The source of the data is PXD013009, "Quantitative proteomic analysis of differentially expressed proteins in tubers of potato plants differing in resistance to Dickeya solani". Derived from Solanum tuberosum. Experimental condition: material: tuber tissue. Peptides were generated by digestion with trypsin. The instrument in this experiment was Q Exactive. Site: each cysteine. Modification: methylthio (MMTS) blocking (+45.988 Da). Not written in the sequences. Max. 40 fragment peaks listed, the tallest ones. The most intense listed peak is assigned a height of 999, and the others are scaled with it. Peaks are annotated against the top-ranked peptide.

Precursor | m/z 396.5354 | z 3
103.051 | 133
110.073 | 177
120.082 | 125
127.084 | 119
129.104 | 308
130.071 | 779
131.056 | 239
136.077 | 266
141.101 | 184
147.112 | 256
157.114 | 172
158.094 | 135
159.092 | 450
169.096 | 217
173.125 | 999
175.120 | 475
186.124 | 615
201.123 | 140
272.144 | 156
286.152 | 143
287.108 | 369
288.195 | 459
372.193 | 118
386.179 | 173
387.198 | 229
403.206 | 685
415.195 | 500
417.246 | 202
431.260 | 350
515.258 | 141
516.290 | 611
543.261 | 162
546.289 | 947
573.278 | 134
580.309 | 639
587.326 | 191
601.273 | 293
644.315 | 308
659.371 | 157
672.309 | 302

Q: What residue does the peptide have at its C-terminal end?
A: The residue is arginine (R).

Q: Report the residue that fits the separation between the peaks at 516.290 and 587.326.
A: A difference of 71.036 is observed; it matches alanine (A), residue mass 71.037.

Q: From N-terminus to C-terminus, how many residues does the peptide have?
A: Residue count: 9.

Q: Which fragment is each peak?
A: 175.120 y1 +R, 403.206 y3 +NN, 516.290 y4 +L, 587.326 y5 +A, 286.152 b2 +RE, 415.195 b3 +E, 601.273 b4 +W, 672.309 b5 +A, 158.094 y1-NH3, 386.179 y3-NH3, 387.198 a3, 573.278 a4, 644.315 a5, 159.092 imm(W)

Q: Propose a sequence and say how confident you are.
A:
- REEWALNNR, 0.99

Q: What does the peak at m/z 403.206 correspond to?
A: The signal at m/z 403.206 corresponds to y3, namely the last 3 residues (NNR), charge 1+.

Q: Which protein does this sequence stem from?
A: Pyrophosphate--fructose 6-phosphate 1-phosphotransferase subunit beta (PFP-BETA, P21343), residues 532 to 540.

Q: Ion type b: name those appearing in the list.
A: b2, b3, b4 and b5.